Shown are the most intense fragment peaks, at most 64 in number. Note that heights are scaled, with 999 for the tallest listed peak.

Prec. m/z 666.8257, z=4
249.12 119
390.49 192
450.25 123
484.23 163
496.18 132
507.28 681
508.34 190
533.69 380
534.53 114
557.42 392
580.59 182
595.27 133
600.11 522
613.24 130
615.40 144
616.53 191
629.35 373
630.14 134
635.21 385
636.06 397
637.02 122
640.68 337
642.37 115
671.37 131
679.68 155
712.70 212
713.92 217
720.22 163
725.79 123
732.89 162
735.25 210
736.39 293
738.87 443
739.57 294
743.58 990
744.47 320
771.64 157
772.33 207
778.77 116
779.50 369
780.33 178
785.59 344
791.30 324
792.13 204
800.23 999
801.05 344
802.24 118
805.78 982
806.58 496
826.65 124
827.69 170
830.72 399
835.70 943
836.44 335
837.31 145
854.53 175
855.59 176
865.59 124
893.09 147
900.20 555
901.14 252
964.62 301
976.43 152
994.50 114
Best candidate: RLQEDKEQMAQQLAEETQGFQR picked at isotope +1, probability 80%; something else, probability 20%
Observed mass: 2663.274 Da (M+1 peak)
Peaks accounted for:
249.12 119 n/a
390.49 192 n/a
450.25 123 y3
484.23 163 n/a
496.18 132 b12 3+
507.28 681 y4
508.34 190 y4 isotope
533.69 380 b13 3+ or y9 2+
534.53 114 n/a
557.42 392 b14 3+
580.59 182 n/a
595.27 133 n/a
600.11 522 n/a
613.24 130 n/a
615.40 144 b10 2+
616.53 191 n/a
629.35 373 n/a
630.14 134 n/a
635.21 385 y5
636.06 397 n/a
637.02 122 n/a
640.68 337 n/a
642.37 115 b5
671.37 131 n/a
679.68 155 b11 2+
712.70 212 n/a
713.92 217 n/a
720.22 163 n/a
725.79 123 n/a
732.89 162 n/a
735.25 210 n/a
736.39 293 y6
738.87 443 b19 3+
739.57 294 n/a
743.58 990 b12 2+
744.47 320 n/a
771.64 157 n/a
772.33 207 n/a
778.77 116 n/a
779.50 369 n/a
780.33 178 n/a
785.59 344 n/a
791.30 324 n/a
792.13 204 n/a
800.23 999 b13 2+
801.05 344 n/a
802.24 118 n/a
805.78 982 n/a
806.58 496 n/a
826.65 124 b14-H2O 2+
827.69 170 n/a
830.72 399 n/a
835.70 943 b14 2+
836.44 335 y21 3+
837.31 145 n/a
854.53 175 n/a
855.59 176 n/a
865.59 124 y7
893.09 147 n/a
900.20 555 b15 2+
901.14 252 n/a
964.62 301 b16 2+
976.43 152 y8-H2O
994.50 114 y8

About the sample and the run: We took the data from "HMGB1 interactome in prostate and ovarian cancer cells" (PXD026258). The sample analysed here came from Homo sapiens. Experimental condition: material: cancer cells. Proteins were cut into peptides with trypsin. Spectra from LTQ Orbitrap Velos, fragmentation method CID. The fragment scans are low resolution (about ±0.5 m/z).